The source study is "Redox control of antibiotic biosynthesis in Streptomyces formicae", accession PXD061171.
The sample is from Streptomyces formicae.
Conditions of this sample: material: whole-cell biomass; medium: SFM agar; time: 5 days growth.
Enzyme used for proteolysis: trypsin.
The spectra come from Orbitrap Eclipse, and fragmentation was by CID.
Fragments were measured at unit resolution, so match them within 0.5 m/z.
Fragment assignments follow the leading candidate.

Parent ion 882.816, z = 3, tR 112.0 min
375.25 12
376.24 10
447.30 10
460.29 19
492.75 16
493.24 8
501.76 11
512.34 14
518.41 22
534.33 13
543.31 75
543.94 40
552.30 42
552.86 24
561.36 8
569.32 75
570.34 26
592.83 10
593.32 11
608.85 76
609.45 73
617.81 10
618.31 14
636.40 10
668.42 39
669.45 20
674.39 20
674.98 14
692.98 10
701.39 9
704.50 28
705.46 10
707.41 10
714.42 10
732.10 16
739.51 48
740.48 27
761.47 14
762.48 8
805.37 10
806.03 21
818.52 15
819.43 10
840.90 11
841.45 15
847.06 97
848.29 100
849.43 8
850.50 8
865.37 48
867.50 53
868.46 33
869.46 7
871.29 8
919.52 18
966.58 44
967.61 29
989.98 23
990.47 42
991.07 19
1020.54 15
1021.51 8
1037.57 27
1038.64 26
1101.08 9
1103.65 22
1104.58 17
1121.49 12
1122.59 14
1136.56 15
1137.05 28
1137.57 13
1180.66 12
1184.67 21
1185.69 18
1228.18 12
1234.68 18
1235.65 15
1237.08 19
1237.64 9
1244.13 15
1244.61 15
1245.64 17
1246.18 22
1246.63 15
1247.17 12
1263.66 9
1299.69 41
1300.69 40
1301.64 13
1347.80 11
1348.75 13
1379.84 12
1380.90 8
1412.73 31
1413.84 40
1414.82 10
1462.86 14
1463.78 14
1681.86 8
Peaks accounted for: 375.25 -> y3 | 512.34 -> y4 | 569.32 -> y5 | 668.42 -> y6 | 739.51 -> y7 | 867.50 -> y8 | 966.58 -> y9 | 1037.57 -> y10 | 1184.67 -> y11 | 593.32 -> y11²⁺ | 1299.69 -> y12 | 1412.73 -> y13 | 543.31 -> y15³⁺ | 1101.08 -> y21²⁺ | 447.30 -> b2 | 518.41 -> b3 | 704.50 -> b4 | 761.47 -> b5 | 818.52 -> b6 | 919.52 -> b7 | 1020.54 -> b8 | 1234.68 -> b10 | 1347.80 -> b11 | 674.39 -> b11²⁺ | 1462.86 -> b12 | 732.10 -> b12²⁺ | 840.90 -> b14²⁺ | 990.47 -> b17²⁺ | 850.50 -> y8-NH3 | 1103.65 -> b9-H2O | 1136.56 -> b20²⁺ or y22²⁺ | 570.34 -> y5 13C | 669.45 -> y6 13C | 705.46 -> b4 13C | 740.48 -> y7 13C | 762.48 -> b5 13C | 819.43 -> b6 13C | 868.46 -> y8 13C | 967.61 -> y9 13C | 1021.51 -> b8 13C | 1104.58 -> b9-H2O 13C | 1185.69 -> y11 13C | 1235.65 -> b10 13C | 1300.69 -> y12 13C | 1463.78 -> b12 13C
Peptide: [TMTpro]-AAAWGGTTTIIDFAVQAVGHSLR [very high]
Modified residues: a TMTpro tag on the N-terminus
Chemical formula: C113[13C]7H189N31[15N]2O34
Calculated mass: 2645.4250 Da
Backbone bonds with an ion: 18 of 22